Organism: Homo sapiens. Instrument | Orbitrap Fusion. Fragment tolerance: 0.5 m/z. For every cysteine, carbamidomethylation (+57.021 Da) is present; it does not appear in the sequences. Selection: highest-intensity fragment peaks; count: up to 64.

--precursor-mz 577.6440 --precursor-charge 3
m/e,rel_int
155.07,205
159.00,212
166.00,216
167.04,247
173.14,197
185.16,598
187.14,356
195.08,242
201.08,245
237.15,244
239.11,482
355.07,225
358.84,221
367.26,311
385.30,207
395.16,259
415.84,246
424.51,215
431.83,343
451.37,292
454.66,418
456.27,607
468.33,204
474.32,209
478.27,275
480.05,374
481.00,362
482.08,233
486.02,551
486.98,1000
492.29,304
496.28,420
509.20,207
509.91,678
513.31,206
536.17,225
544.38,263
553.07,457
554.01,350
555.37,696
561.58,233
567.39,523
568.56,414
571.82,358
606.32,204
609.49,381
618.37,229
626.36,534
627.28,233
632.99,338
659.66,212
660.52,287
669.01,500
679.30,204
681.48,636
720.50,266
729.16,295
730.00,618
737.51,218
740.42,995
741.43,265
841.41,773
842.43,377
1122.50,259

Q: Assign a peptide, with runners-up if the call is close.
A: ASVHTLSGHTNAVATVR(+10.01), almost certain, 99%

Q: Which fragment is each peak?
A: 159.00 is b2; 167.04 is y1-18; 185.16 is y1; 385.30 is y3; 395.16 is b4; 456.27 is y4; 478.27 is b5-18; 492.29 is y14^3; 496.28 is b5 or b10^2; 544.38 is b11-18^2; 555.37 is y5; 571.82 is parent-18^3; 609.49 is b6 or y12-18^2; 618.37 is y12^2; 626.36 is y6; 627.28 is y6 isotope; 669.01 is y13^2; 737.51 is y14^2; 740.42 is y7; 741.43 is y7 isotope; 841.41 is y8; 842.43 is y8 isotope; 1122.50 is y11

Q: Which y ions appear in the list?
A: y1, y3, y4, y5, y6, y7, y8, y11, y12, y13 and y14.

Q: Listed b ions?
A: b2 and b4.

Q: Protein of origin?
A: Pleiotropic regulator 1 (PLRG1, O43660), residues 321 to 337.

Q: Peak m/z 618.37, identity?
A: That peak, m/z 618.37, is y12^2: the last 12 residues (LSGHTNAVATVR), charge 2+.